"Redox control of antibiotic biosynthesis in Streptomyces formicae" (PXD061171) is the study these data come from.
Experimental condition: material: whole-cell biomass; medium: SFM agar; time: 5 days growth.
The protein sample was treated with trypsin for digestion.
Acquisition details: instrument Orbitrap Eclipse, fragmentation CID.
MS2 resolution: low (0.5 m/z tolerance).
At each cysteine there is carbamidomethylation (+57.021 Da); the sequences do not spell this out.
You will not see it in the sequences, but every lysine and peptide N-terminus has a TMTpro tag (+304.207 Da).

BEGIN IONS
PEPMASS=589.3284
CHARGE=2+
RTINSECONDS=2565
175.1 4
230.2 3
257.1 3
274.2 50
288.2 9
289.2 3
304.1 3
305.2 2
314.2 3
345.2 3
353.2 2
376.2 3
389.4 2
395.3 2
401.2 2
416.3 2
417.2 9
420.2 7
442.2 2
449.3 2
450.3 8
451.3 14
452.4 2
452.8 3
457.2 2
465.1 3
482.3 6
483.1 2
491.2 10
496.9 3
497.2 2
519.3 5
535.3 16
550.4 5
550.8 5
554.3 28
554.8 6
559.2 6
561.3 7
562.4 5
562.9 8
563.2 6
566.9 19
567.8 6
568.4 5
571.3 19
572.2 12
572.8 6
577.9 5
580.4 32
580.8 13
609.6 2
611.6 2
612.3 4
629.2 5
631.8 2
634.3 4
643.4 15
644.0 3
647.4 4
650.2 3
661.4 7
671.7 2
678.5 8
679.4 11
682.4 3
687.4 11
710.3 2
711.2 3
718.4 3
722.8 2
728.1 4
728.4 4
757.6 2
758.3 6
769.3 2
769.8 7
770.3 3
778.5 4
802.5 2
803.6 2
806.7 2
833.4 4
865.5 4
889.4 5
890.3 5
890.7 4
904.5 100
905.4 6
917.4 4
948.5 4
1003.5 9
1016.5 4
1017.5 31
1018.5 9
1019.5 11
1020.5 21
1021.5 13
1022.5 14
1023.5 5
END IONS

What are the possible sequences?
DDVAQAVR
How sure: 0.98
Other contenders: -

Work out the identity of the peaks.
175.1 (y_1+ +R); 274.2 (y_2+ +V); 345.2 (y_3+ +A); 643.4 (y_6+ +VAQ); 758.3 (y_7+ +D); 420.2 (b_1+ +D); 535.3 (b_2+ +D); 634.3 (b_3+ +V); 833.4 (b_5+ +AQ); 904.5 (b_6+ +A); 1003.5 (b_7+ +V); 687.4 (b_4-H2O+); 580.4 (p-H2O++); 905.4 (b_6+ iso1)

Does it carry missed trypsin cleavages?
No.

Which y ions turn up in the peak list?
y1, y2, y3, y6 and y7.

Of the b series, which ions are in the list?
b1, b2, b3, b5, b6 and b7.